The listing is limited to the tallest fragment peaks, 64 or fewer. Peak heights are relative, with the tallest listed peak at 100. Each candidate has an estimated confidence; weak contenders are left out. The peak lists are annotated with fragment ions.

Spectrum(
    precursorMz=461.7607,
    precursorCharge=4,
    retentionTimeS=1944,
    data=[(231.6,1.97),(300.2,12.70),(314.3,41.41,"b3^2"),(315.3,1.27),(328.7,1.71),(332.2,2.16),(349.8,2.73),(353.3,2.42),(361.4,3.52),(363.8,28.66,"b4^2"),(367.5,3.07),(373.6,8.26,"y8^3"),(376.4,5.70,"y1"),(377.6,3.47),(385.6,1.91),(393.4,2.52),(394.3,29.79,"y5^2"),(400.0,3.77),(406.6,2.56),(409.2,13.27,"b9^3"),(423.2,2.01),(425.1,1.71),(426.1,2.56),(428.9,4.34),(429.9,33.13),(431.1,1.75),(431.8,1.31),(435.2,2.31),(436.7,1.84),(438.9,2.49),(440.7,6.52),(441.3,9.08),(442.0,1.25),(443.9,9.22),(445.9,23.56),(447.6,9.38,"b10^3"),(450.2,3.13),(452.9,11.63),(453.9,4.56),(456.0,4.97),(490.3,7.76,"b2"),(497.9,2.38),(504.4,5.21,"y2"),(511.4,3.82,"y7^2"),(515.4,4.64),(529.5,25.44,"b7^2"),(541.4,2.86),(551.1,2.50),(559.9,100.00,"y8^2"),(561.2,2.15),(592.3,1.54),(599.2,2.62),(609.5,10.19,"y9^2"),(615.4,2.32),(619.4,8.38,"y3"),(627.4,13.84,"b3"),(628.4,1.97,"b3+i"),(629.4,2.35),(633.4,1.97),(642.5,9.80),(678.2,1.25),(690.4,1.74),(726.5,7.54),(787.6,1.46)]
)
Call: [+229.1629]-YPHVPPHPADQK[+229.1629] [confident, 99%]
Modifications: a TMT 6/10/11-plex tag on the N-terminus and a TMT 6/10/11-plex tag on K12 | Calculated mass: 1843.0146 Da | Precursor mass error: -0.5 ppm | Matched intensity: 59% | Backbone bonds with an ion: 8 of 11 | Protein: 1-phosphatidylinositol 3-phosphate 5-kinase (PIKFYVE, Q9Y2I7) | Organism: Homo sapiens | Order not fixed by the main ion series: Y1-P2, P6-H7, P8-A9

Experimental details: Taxonomy: Homo sapiens. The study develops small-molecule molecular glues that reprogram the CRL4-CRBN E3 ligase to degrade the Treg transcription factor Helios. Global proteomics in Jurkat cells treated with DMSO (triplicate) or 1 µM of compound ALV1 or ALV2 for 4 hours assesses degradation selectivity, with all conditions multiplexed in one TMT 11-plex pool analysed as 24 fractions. Conditions of this sample: run type: fraction series; strain: Jurkat; material: cells; health: T-cell acute lymphoblastic leukemia cell line; time: 4 hours; tmt channels: vehicle (DMSO) x3, ALV1 1 µM, ALV2 1 µM; fraction: 13. Peptides were generated by digestion with trypsin. Data were collected with CID fragmentation on Orbitrap Fusion Lumos. Low-resolution MS/MS; allow 0.5 m/z on fragment masses.